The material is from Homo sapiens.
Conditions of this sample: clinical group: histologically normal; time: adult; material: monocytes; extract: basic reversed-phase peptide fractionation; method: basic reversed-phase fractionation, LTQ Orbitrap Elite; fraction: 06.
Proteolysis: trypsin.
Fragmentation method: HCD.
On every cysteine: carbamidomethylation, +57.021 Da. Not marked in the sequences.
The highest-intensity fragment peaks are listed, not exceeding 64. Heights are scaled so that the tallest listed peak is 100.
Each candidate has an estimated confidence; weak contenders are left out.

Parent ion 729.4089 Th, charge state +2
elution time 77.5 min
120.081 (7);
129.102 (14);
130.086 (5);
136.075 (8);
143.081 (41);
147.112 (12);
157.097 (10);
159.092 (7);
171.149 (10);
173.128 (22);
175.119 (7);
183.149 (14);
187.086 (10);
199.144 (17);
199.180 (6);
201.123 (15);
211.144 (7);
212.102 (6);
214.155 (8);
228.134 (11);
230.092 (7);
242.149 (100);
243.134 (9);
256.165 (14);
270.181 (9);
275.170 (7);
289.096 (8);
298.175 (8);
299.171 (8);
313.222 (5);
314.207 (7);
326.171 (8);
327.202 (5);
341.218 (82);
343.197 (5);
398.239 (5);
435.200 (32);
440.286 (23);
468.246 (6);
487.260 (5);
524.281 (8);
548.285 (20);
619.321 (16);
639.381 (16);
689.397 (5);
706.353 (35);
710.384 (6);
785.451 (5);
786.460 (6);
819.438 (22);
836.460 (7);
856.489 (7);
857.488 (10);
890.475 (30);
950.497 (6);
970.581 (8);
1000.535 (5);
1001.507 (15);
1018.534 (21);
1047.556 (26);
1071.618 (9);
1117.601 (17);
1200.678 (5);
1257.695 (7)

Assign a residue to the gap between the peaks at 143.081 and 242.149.
Here the gap is 99.068, a match for valine (V) with its residue mass of 99.068.

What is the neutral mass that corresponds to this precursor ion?
1456.803 Da = 2 × (m/z − 1.00728).

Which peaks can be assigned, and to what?
129.102: y1-H2O, 130.086: y1-NH3, 143.081: b1, 147.112: y1, 171.149: int(VV-CO), 173.128: int(IS-CO), 199.144: int(VV), 201.123: int(IS), 214.155: a2, 228.134: int(VQ), 242.149: b2, 275.170: y2, 289.096: int(CQ), 299.171: int(VQA), 313.222: a3, 327.202: int(VVQ), 341.218: b3, 343.197: int(AISA), 398.239: int(VVQA), 435.200: y3, 440.286: b4, 548.285: y4, 619.321: y5, 639.381: b6, 706.353: y6, 819.438: y7, 890.475: y8, 1001.507: y9-NH3, 1018.534: y9, 1117.601: y10

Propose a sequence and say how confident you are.
[Carbamyl]-VVVVQAISALCQK
Confidence: 0.99

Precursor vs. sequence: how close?
The mass error is -2.7 ppm, as the calculated m/z is 729.4109.

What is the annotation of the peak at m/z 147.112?
The peak at m/z 147.112 is the ion y1, which here means the last residue (K), charge 1+.

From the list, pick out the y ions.
y1, y2, y3, y4, y5, y6, y7, y8, y9 and y10.